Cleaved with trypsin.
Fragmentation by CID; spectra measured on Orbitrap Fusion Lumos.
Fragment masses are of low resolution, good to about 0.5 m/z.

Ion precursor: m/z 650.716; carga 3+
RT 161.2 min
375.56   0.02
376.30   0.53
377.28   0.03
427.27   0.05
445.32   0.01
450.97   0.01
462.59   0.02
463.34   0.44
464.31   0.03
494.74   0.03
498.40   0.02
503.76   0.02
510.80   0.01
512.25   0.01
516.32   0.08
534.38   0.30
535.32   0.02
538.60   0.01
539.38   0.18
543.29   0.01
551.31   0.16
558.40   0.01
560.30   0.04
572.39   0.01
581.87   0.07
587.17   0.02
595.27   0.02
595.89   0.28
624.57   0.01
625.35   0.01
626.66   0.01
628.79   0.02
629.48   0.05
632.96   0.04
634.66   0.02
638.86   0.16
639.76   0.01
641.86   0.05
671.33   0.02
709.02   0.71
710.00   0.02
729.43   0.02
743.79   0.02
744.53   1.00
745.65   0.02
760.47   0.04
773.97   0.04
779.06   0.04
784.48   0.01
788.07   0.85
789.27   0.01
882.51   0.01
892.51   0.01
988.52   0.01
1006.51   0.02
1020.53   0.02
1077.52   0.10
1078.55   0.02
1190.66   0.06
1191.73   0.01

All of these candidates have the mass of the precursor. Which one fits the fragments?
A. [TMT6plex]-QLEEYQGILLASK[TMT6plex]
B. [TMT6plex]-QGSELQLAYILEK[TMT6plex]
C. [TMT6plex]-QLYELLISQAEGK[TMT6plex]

Answer: A, [TMT6plex]-QLEEYQGILLASK[TMT6plex]. Matched b and y fragment ions: 9 for A, 4 for B and 3 for C.

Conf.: 99%
Fragment matches: 744.53 -> b11(2+), 788.07 -> b12(2+), 709.02 -> b10(2+), 376.30 -> y1, 463.34 -> y2, 534.38 -> y3, 595.89 -> b8(2+), 539.38 -> b7(2+), 1077.52 -> b7, 516.32 -> y3-H2O, 1190.66 -> b8, 629.48 -> y4-H2O, 779.06 -> b12-H2O(2+), 760.47 -> y5, 377.28 -> y1 M+1, 464.31 -> y2 M+1, 535.32 -> y3 M+1, 1078.55 -> b7 M+1, 1191.73 -> b8 M+1